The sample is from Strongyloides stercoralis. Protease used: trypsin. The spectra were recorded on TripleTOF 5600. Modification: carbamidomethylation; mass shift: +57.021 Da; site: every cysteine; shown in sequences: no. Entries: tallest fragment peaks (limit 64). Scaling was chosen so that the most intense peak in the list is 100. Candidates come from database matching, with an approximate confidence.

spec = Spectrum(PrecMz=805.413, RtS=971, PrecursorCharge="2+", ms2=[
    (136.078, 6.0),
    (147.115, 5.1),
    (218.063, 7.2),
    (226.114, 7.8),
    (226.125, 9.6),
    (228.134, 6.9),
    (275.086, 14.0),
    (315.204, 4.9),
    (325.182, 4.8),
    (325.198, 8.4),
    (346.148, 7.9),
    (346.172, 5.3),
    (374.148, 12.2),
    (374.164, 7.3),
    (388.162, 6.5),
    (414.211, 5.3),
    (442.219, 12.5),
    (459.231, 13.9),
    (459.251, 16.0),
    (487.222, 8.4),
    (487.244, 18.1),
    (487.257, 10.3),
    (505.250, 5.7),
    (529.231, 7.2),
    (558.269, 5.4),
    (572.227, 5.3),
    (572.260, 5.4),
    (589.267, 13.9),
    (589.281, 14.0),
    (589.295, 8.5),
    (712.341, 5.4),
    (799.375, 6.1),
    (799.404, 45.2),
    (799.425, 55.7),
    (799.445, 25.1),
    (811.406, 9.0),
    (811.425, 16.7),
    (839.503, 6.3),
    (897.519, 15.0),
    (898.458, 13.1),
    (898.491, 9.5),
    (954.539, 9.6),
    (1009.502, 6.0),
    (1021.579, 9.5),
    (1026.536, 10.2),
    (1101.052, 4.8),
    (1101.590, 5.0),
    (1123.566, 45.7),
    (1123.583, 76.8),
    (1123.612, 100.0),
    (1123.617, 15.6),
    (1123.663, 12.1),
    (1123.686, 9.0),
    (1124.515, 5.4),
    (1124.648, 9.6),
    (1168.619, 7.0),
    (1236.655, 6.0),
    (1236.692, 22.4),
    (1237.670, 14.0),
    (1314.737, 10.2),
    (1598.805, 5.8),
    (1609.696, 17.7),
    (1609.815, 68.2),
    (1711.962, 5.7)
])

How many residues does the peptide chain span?
The peptide has 15 residues.

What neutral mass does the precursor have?
Using (m/z − 1.00728) × 2, the mass is 1608.811 Da.

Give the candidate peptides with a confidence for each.
GCGVLPQVPIPGMER - 99%

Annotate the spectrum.
y5 (589.281); y7 (799.404); y8 (898.491); y9 (1026.536); y10 (1123.583); y11 (1236.692); b2 (218.063); b3 (275.086); b4 (374.148); b7 (712.341); b8 (811.406); y5-NH3 (572.260); y9-NH3 (1009.502); b11-NH3 (1101.590); precursor (1609.815)

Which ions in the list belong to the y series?
y5, y7, y8, y9, y10 and y11.

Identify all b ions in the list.
b2, b3, b4, b7 and b8.